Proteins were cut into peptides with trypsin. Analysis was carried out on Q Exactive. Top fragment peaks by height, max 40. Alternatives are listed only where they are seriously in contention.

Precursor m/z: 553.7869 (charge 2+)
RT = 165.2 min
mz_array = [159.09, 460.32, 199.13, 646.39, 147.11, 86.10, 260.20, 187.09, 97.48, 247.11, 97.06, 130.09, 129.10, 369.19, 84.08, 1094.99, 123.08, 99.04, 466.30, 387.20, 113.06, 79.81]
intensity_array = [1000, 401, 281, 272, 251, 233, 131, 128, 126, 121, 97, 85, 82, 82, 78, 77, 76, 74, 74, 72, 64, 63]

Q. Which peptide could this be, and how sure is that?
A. [Gln->pyro-Glu]-QYWWSLLK, probability 0.99

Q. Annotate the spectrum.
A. imm K-17 (84.08), imm L/I (86.10), y_1-18 (129.10), y_1-17 (130.09), y_1 (147.11), imm W (159.09), a_2 (247.11), y_2 (260.20), int(WSL-18) (369.19), int(WSL) (387.20), y_4 (460.32), y_5 (646.39)

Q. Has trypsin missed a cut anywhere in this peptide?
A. There are none.

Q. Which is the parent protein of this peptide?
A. Phosphate permease PHO89 (PHO89, P38361), residues 341 to 348.

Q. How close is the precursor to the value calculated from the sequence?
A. The expected m/z is 553.7871, making the error -0.4 ppm.